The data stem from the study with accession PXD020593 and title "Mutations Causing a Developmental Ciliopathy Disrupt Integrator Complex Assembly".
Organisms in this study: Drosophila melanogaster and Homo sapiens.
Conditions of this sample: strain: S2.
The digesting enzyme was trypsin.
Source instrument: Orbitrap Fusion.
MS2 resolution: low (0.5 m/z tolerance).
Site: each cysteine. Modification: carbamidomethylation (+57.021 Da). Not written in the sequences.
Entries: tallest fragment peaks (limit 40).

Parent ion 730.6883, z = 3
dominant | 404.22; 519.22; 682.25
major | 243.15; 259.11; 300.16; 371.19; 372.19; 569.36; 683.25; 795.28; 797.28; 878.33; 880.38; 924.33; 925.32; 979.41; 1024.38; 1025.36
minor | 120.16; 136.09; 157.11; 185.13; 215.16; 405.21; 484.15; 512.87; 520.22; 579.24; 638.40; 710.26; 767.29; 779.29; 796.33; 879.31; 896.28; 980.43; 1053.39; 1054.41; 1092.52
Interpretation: DVVHQMSVQLEELYN(deam)GATR (95%)
Mods: deamidation on N15
Elemental formula: C93H148N26O33S
Theoretical neutral mass: 2189.0423 Da
Cleavages seen: 12 of 18
Measured neutral mass: 2189.043 Da
Stretches of unproven order: D1-V2, V3-Q5, G16-R19
Annotation:
* 136.09 = imm Y
* 157.11 = y1-H2O
* 215.16 = b2
* 259.11 = y2-NH3
* 404.22 = y4
* 405.21 = y4 isotope
* 512.87 = b9^2
* 519.22 = y5
* 520.22 = y5 isotope
* 569.36 = b10^2
* 579.24 = b5
* 682.25 = y6
* 683.25 = y6 isotope
* 710.26 = b6
* 779.29 = b7-H2O
* 795.28 = y7
* 796.33 = y7 isotope
* 797.28 = b7
* 878.33 = b8-H2O
* 896.28 = b8
* 924.33 = y8
* 925.32 = y8 isotope
* 979.41 = y17-H2O^2
* 1024.38 = b9
* 1025.36 = b9 isotope
* 1053.39 = y9
* 1054.41 = y9 isotope